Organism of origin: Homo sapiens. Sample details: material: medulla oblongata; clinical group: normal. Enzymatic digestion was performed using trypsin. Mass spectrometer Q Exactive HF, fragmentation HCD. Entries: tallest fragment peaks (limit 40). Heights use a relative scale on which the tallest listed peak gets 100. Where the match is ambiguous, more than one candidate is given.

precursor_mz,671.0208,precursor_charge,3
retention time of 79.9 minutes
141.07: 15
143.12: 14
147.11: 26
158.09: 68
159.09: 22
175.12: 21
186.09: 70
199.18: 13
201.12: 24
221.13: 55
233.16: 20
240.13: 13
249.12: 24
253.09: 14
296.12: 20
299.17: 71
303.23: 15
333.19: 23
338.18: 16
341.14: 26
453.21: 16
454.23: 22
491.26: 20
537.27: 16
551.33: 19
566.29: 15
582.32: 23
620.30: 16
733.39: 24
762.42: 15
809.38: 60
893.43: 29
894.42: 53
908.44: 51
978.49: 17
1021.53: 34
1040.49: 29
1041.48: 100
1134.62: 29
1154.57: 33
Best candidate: SIHDIENVLLKPENLYN
Match probability: 99%
Modifications: none
Formula: C90H143N23O29
Calculated mass: 2010.0422 Da
Precursor mass error: -0.8 ppm
Share of listed intensity explained: 24%
Backbone bonds with an ion: 9 of 16
Taxon: Homo sapiens
Stretches of unproven order: S1-I2, E6-N7, K11-L15, Y16-N17
Peak labels: 201.12 = b2, 296.12 = y2, 338.18 = b3, 341.14 = int. PEN, 453.21 = b4, 566.29 = b5, 809.38 = b7, 908.44 = b8, 1021.53 = b9, 1134.62 = b10
Looks chimeric with: NALFC[+57.0215]LESAWK, charge 2, m/z 669.83; its peaks: 147.11 = y1, 186.09 = b2, 299.17 = b3, 333.19 = y2, 491.26 = y4, 620.30 = y5, 733.39 = y6, 1040.49 = y8